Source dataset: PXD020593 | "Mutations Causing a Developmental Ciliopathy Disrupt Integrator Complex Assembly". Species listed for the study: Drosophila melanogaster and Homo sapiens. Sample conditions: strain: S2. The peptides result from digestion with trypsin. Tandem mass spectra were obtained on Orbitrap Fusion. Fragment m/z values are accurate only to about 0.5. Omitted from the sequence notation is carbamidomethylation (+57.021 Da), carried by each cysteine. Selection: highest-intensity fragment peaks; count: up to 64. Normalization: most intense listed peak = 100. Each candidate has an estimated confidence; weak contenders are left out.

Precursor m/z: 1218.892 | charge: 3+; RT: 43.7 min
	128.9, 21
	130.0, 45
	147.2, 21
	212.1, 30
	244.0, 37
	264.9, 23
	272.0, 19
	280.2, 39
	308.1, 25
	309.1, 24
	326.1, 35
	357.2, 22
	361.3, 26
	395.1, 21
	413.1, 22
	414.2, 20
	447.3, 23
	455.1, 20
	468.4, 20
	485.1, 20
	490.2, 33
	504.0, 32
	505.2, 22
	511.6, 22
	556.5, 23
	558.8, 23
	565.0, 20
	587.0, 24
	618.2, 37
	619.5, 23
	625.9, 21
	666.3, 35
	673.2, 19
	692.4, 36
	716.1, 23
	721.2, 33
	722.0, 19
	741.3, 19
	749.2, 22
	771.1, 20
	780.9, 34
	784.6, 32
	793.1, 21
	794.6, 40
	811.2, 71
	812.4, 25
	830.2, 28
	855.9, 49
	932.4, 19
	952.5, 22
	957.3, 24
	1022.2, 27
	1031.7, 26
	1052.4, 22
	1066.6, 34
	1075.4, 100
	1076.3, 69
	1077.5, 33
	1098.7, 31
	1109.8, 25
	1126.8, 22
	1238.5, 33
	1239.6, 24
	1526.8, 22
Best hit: EGETSPPIPNPVWTFEQCFAEYPDMLEEITK
Chance of being right: 0.90
Modified residues: only the fixed ones | Chemical formula: C165H240N36O54S2 | Calculated monoisotopic mass: 3653.6582 Da | Explained intensity: 28% | Neutral mass: 3653.654 Da | Order not shown by the fragments: E1-S5, P6-I8, P9-N10, P11-E21, P23-E27, I29-T30
Ion assignments: 1075.4 y9 | 811.2 b8 | 1076.3 y9 M+1 | 490.2 y4 | 1238.5 y10 | 504.0 b5 | 1022.2 b10 | 361.3 y3 | 812.4 b8 M+1 | 1239.6 y10 M+1 | 511.6 b10 2+ | 147.2 y1 | 128.9 y1-H2O | 793.1 b8-H2O or y13 2+